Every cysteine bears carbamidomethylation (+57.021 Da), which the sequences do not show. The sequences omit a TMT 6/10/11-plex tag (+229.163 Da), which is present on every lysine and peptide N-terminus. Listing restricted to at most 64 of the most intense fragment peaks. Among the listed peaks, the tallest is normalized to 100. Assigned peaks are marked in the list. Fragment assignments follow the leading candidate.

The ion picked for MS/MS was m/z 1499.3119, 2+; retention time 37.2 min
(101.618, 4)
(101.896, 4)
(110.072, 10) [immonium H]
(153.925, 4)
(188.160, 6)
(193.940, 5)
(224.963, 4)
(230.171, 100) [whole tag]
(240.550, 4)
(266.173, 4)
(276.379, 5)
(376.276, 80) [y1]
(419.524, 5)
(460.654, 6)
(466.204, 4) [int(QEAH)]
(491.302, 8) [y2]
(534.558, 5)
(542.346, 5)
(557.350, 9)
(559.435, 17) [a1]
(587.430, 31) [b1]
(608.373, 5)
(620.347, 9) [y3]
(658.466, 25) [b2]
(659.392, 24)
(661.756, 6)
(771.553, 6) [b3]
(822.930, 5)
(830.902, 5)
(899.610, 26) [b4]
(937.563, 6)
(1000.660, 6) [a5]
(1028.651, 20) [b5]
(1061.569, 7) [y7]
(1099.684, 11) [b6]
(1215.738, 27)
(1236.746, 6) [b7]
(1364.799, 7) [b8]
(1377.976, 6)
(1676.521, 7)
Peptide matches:
- KALQEAHQQTLDDLQAEEDK (prob. 99%)
PTMs: only the fixed ones | Elemental formula: C120[13C]12H216N31[15N]3O44 | Error: +2.3 ppm | Matched intensity: 70% | Precursor neutral mass: 2996.609 Da | Order taken from the database: Q9-D13, L14-E17

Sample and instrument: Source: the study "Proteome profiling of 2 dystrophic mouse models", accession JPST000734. Species: Mus musculus. Muscle cryosections lysed in SDS, filter-aided digestion with trypsin, TMT10plex labelling, IPG-IEF pH 3.7-4.9 peptide fractionation; nanoLC C18 with DMSO/formic acid gradient, Q Exactive data-dependent top-5 HCD. Conditions of this sample: strain: C57BL/6 background; material: tibialis anterior muscle; health: mixed: healthy and Duchenne muscular dystrophy models; time: 16 weeks of age; multiplexed genotypes: wild type, mdx, mdx52 (3 mice each); fraction: IEF fraction 45. Proteins were subjected to digestion with trypsin. The measurements used Q Exactive as the mass spectrometer and HCD for fragmentation.